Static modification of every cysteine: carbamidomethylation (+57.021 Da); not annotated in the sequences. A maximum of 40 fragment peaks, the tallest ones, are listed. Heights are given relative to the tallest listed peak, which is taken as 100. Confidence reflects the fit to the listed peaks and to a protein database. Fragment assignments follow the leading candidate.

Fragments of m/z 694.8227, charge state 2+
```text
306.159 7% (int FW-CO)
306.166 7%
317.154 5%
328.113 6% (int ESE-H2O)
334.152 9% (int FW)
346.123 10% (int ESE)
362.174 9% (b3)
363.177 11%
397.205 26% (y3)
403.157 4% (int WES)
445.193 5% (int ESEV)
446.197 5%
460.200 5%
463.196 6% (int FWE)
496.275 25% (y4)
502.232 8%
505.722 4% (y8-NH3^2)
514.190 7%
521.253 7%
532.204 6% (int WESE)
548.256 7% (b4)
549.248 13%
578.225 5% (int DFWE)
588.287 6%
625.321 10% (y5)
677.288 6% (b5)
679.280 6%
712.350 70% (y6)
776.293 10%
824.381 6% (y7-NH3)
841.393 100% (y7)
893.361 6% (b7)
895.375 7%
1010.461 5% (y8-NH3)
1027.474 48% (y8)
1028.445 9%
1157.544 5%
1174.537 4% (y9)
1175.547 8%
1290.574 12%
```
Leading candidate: VDFWESEVYSK, 99%
Formula: C65H89N13O21; Theoretical neutral mass: 1387.6296 Da; Precursor error: +0.9 ppm; Matched intensity: 75%; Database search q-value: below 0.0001; Taxon: Schizosaccharomyces pombe; Precursor neutral mass: 1387.631 Da; Residues the ladder does not order: V1-D2, Y9-K11

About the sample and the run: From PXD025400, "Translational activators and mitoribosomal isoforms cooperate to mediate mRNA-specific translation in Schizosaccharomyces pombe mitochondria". Sample from Schizosaccharomyces pombe 927. The study identifies translational activators (Cbp7, Cbp8) and partners controlling Cytb and Cox1 synthesis in fission yeast mitochondria. cMyc-tagged Cbp7, Mrh5 and Ppr4 were immunoprecipitated from mitochondrial extracts, with an untagged wild type as control, and co-purifying proteins were identified by LC-MS/MS. Sample conditions: material: mitochondria; extract: anti-cMyc immunoprecipitate. Digestion enzyme: trypsin. The mass spectrometer was timsTOF Pro.